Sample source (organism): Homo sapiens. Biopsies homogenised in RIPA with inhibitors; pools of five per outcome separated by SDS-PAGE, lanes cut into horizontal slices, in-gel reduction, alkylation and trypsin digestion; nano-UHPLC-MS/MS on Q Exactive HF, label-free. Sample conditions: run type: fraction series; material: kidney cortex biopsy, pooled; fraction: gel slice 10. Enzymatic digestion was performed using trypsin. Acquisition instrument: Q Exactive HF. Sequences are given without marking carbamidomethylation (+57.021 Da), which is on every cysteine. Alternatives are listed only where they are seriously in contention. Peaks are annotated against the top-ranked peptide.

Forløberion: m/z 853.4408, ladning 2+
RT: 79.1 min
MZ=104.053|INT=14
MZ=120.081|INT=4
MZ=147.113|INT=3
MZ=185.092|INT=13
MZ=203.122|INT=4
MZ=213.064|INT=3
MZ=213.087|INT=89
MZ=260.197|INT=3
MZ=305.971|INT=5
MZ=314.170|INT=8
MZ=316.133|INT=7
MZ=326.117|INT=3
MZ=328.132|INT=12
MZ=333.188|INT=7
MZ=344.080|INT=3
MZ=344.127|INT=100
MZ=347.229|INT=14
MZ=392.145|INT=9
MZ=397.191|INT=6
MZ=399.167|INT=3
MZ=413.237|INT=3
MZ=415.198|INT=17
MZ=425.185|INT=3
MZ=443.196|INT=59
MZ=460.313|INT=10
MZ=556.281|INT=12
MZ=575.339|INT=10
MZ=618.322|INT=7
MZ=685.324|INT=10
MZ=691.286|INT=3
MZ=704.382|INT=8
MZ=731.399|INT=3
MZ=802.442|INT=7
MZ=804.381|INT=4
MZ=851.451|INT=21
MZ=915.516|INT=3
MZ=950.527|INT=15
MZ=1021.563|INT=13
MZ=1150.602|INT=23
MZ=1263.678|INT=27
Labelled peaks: b3 at 344.127 | b2 at 213.087 | b4 at 443.196 | y11 at 1263.678 | y10 at 1150.602 | y7 at 851.451 | a4 at 415.198 | y8 at 950.527 | imm. M at 104.053 | y3 at 347.229 | a2 at 185.092 | y9 at 1021.563 | b5 at 556.281 | y4 at 460.313 | y5 at 575.339 | b6 at 685.324 | int(FED) at 392.145 | y6 at 704.382 | int(IEA) at 314.170 | a3 at 316.133 | imm. F at 120.081 | b4-H2O at 425.185 | b3-H2O at 326.117 | y1 at 147.113 | int(VIEA) at 413.237 | y2 at 260.197
Sequence: [Delta:H(2)C(2)]-ADMVIEAVFEDLSLK
Confidence: fairly confident
Modified residues: an acetaldehyde adduct on the N-terminus | Error: +1.5 ppm | Matched intensity: 88% | Protein's organism: Homo sapiens | Measured neutral mass: 1704.867 Da | Residues whose order the peaks leave open: A1-D2